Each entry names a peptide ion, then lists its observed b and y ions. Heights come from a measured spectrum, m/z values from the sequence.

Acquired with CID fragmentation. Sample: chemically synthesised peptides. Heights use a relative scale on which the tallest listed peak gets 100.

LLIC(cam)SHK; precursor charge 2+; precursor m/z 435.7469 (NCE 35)
147.1128,2 y1
227.1754,29 b2
266.1208,1 y4++
284.1717,1 y2
322.6629,16 y5++
340.2595,3 b3
362.6942,1 b6++
371.2037,5 y3
379.2049,17 y6++
500.2901,1 b4
531.2344,27 y4
587.3221,1 b5
644.3185,100 y5
724.3810,5 b6
757.4025,7 y6

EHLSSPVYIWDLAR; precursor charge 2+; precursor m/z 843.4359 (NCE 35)
246.1561,1 y2
267.1088,13 b2
359.2401,8 y3
380.1928,22 b3
457.2243,1 b8++
467.2249,6 b4
474.2671,9 y4
513.7664,1 b9++
518.2847,16 y8++
554.2569,14 b5
566.8111,1 y9++
651.3097,1 b6
653.8431,1 y11++
660.3464,32 y5
664.3195,1 b11++
710.3852,3 y12++
750.3781,12 b7
756.3801,2 b13++
773.4304,17 y6
778.9146,9 y13++
913.4414,6 b8
936.4938,24 y7
1026.5255,12 b9
1035.5621,4 y8
1132.6150,100 y9
1212.6047,3 b10
1219.6470,34 y10
1306.6790,52 y11
1327.6317,5 b11
1419.7631,33 y12
1440.7158,1 b12
1511.7529,2 b13

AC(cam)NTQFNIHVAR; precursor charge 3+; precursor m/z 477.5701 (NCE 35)
173.1159,1 y3++
175.1190,2 y1
232.0750,19 b2
241.6453,2 y4++
246.1561,4 y2
298.1874,1 y5++
345.2245,4 y3
346.1180,3 b3
355.2088,3 y6++
428.7430,16 y7++
447.1656,4 b4
482.2834,3 y4
492.7723,8 y8++
543.2961,17 y9++
543.7429,10 b9++
575.2242,3 b5
593.2771,6 b10++
595.3674,3 y5
600.3176,100 y10++
628.7957,2 b11++
680.3329,6 y11++
709.4104,2 y6
722.2927,1 b6
836.3356,1 b7
856.4788,4 y7
949.4196,1 b8
984.5374,1 y8

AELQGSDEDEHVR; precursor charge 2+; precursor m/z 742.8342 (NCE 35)
274.1874,3 y2
314.1711,3 b3
392.6828,2 y6++
411.2463,8 y3
442.2296,4 b4
499.2511,7 b5
522.2231,3 y9++
540.2889,10 y4
586.2523,14 y10++
586.2831,14 b6
606.2442,3 b11++
642.7944,77 y11++
655.3158,12 y5
701.3101,15 b7
707.3157,12 y12++
784.3584,18 y6
830.3527,5 b8
899.3854,9 y7
945.3796,1 b9
986.4174,20 y8
1043.4388,100 y9
1074.4222,1 b10
1211.4811,3 b11
1284.5815,1 y11
1310.5496,5 b12